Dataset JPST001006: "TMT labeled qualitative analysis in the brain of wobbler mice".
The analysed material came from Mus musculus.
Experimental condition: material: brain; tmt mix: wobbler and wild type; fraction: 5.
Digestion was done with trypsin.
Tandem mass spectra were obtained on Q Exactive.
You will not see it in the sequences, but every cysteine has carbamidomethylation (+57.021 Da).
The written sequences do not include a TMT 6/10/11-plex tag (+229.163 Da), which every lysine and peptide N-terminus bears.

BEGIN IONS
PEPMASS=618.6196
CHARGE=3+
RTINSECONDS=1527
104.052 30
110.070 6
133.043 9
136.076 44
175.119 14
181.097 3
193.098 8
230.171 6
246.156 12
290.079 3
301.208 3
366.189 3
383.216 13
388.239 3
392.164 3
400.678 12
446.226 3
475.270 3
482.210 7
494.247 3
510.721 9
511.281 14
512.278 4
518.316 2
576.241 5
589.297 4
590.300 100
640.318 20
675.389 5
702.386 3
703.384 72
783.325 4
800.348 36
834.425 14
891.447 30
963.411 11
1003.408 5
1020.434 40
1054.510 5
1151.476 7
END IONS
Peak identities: 175.119 y1 +R; 246.156 y2 +A; 383.216 y3 +H; 640.318 y5 +EQ; 800.348 y6 +C; 400.678 y6(2+); 963.411 y7 +Y; 482.210 y7(2+); 1020.434 y8 +G; 510.721 y8(2+); 1151.476 y9 +M; 576.241 y9(2+); 301.208 b1 +A; 388.239 b2 +S; 475.270 b3 +S; 590.300 b4 +D; 703.384 b5 +L; 834.425 b6 +M; 891.447 b7 +G; 1054.510 b8 +Y; 366.189 y3-NH3; 494.247 y4-NH3; 783.325 y6-NH3; 392.164 y6-NH3(2+); 1003.408 y8-NH3; 675.389 a5; 290.079 internal-CE; 104.052 immonium M; 110.070 immonium H; 133.043 immonium C(cam); 136.076 immonium Y; 230.171 intact tag
First choice: ASSDLMGYCEQHAR
Probability: 99%
PTMs: only the fixed ones; Calculated mass: 1852.8399 Da; Precursor mass error: -1.6 ppm; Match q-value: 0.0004; Protein: Guanine nucleotide-binding protein G(I)/G(S)/G(O) subunit gamma-7 (Gng7, Q61016); Organism: Mus musculus; Measured neutral mass: 1852.837 Da